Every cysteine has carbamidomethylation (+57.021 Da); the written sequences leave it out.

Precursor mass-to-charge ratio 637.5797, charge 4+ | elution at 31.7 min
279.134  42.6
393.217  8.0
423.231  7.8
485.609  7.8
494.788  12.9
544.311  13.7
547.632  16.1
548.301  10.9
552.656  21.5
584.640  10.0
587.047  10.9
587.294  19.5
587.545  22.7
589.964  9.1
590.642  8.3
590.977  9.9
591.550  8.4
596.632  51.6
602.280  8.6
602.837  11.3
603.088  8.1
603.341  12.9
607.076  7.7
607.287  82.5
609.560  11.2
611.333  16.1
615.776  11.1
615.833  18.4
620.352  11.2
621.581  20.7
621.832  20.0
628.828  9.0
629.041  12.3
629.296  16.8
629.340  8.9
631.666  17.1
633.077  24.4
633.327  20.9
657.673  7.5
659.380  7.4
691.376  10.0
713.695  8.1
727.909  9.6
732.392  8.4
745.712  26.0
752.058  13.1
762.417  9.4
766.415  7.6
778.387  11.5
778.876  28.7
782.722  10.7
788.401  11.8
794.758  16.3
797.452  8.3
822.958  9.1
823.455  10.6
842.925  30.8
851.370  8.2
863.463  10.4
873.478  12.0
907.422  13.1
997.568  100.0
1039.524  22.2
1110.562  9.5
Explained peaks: y3 = 393.217, y8-H2O^2 = 423.231, y13^3 = 485.609, y15^3 = 547.632, y16^3 = 590.642, y16^3 M+1 = 590.977, y21^4 = 591.550, y11^2 = 602.837, y11^2 M+1 = 603.341, b11^2 = 615.776, y5 = 620.352, precursor-CH4SO^4 = 621.581, precursor-CH4SO^4 M+1 = 621.832, precursor-H2O^4 = 633.077, precursor-NH3^4 = 633.327, y12^2 = 659.380, y6 = 691.376, y13^2 = 727.909, y20^3 = 745.712, b21^3 = 752.058, y7 = 762.417, b7 = 778.387, b14^2 = 778.876, y21^3 = 788.401, b22^3 = 794.758, b15^2 = 842.925, y8 = 863.463, b8 = 907.422
Proposed peptides: {"IAQHQAEEGEHINVKTAANLVKM(ox)": "99%"}
Theoretical neutral mass: 2546.2911 Da
Precursor mass error: -0.6 ppm
Intensity explained: 37%
Bonds covered: 15 of 22
Source protein: Proteasome subunit beta (CHLRE_06g279000v5, A0A2K3DPH8)
Protein positions: 88-110
Species: Chlamydomonas reinhardtii

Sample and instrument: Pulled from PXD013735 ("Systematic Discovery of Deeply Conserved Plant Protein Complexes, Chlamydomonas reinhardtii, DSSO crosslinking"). Sample origin: Chlamydomonas reinhardtii. Conditions of this sample: run type: fraction series; strain: UTEX 90; material: whole-cell native extract; treatment: DSSO crosslinking (0.5 mM, 1 hour); extract: size exclusion chromatography fraction of native extract; fraction: SEC fraction 16. Digest: chymotrypsin. Peptides were fragmented with CID and the spectra were recorded on Orbitrap Fusion Lumos.